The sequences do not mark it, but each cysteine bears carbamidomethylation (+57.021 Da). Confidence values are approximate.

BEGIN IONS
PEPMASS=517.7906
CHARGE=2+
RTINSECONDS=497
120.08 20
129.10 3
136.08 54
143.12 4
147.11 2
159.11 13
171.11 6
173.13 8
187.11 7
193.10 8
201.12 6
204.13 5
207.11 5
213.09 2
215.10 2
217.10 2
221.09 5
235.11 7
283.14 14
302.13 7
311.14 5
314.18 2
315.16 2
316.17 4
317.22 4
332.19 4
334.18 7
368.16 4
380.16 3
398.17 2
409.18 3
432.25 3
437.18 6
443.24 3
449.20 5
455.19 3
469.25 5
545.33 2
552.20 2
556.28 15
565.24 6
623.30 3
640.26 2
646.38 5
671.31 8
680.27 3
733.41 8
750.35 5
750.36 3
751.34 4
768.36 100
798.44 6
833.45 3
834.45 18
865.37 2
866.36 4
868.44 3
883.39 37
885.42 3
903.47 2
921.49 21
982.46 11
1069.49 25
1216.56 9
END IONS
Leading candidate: ISTSTLDLGK (confidence 99%)
Precursor mass error: +1.1 ppm
Share of listed intensity explained: 17%
Bond coverage: 9 of 9
Order taken from the database: none
Annotation:
  147.11 y1
  204.13 y2
  317.22 y3
  432.25 y4
  545.33 y5
  646.38 y6
  733.41 y7
  834.45 y8
  921.49 y9
  201.12 b2
  129.10 y1-H2O
  187.11 y2-NH3
  903.47 y9-H2O
  173.13 a2

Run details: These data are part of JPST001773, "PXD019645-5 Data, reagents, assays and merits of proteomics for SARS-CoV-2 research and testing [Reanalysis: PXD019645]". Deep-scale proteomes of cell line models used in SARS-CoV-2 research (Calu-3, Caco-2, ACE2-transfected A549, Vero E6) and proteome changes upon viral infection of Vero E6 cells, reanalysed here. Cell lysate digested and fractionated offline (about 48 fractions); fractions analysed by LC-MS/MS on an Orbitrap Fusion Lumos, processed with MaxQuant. Peptides were produced with trypsin as the protease. Run on Orbitrap Fusion Lumos.